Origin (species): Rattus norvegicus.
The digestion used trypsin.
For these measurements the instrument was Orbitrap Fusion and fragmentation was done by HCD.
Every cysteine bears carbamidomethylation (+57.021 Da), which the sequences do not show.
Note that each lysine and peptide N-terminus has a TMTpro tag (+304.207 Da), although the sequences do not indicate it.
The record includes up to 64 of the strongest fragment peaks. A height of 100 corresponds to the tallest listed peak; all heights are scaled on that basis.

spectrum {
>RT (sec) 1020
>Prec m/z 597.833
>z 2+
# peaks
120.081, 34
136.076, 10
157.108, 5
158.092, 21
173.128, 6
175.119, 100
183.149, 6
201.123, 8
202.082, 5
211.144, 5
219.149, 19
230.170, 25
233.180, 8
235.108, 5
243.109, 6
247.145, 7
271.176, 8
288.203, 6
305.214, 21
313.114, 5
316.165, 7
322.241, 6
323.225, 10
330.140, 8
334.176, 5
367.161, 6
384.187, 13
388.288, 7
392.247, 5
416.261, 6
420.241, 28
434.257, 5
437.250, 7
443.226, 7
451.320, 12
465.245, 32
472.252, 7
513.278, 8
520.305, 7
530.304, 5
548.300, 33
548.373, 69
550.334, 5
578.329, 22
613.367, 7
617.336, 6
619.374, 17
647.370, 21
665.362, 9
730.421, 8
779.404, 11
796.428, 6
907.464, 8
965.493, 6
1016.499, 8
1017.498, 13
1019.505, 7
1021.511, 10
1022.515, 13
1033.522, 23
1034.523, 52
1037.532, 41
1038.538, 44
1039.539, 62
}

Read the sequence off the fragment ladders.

Neutral precursor mass: 1193.651 Da, from m/z 597.833 at charge 2+.

Take water plus a proton (19.018) as the start and read the y series from the C-terminus:
y1 175.119: +156.101 = R
y2 288.203: +113.084 = L/I
y3 416.261: +128.058 = Q
y4 530.304: +114.043 = N
y5 617.336: +87.032 = S
y6 730.421: +113.085 = L/I
The last y ion falls 464.24 short of MH+, which corresponds to C(+57.02) with the terminal +304.21

b series (read from the N-terminus; start 1.007, a proton):
b1 465.245: +464.238 = C(+57.02) with the terminal +304.21
b2 578.329: +113.084 = L/I
b3 665.362: +87.033 = S
b4 779.404: +114.042 = N
b5 907.464: +128.060 = Q
MH+ less water exceeds the last b ion by 269.18, corresponding to a gap consistent with L/I + R

The matched sequence, CISNQIR, has a theoretical mass of 1193.651 Da. The steps do not tell L from I, so the letters chosen there are not shown by the ladders.

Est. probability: 0.99
Annotated peaks: y1 = 175.119, y2 = 288.203, y3 = 416.261, y4 = 530.304, y5 = 617.336, y6 = 730.421, b1 = 465.245, b2 = 578.329, b3 = 665.362, b4 = 779.404, b5 = 907.464, y1-H2O = 157.108, y1-NH3 = 158.092, y2-NH3 = 271.176, y4-NH3 = 513.278, a1 = 437.250, a2 = 550.334, internal SNQ = 330.140, internal ISNQ = 443.226, intact tag = 305.214